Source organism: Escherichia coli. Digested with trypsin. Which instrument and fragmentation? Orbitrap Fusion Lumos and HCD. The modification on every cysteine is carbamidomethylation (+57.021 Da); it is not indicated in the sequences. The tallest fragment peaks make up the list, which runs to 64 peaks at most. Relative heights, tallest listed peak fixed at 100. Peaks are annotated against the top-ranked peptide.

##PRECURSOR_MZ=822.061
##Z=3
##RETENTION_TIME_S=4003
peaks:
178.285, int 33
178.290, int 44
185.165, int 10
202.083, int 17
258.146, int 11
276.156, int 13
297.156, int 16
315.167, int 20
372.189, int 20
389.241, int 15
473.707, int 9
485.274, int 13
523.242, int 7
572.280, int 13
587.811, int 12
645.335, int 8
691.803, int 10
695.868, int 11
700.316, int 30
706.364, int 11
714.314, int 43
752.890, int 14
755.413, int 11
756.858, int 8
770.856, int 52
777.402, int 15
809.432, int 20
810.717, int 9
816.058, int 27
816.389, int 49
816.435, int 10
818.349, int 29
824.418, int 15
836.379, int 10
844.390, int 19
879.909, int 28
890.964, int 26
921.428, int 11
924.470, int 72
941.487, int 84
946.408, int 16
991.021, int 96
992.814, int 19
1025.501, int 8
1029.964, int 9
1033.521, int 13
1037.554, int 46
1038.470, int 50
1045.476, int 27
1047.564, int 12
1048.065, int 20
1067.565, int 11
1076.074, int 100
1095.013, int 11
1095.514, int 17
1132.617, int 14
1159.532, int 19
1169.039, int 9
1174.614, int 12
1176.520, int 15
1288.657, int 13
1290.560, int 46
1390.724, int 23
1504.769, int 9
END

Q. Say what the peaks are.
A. {"276.156": "y2", "389.241": "y3", "706.364": "y6", "777.402": "y7", "924.470": "y8", "1037.554": "y9", "1174.614": "y10", "587.811": "y10++", "1288.657": "y11", "202.083": "b2", "572.280": "b5", "818.349": "b7", "946.408": "b8", "473.707": "b8++", "1045.476": "b9", "523.242": "b9++", "1176.520": "b10", "1290.560": "b11", "714.314": "b12++", "770.856": "b13++", "844.390": "b14++", "879.909": "b15++", "1038.470": "b18++", "1095.013": "b19++", "1159.532": "b20++", "258.146": "y2-H2O", "921.428": "b16-H2O++", "1029.964": "b18-NH3++", "816.058": "parent-H2O+++", "816.389": "parent-NH3+++", "1095.514": "b19++ 13C"}

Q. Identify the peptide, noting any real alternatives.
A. SNRVDMDQVMNHLFATTDLEK (confidence 99%)

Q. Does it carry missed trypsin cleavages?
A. 1, located after R3.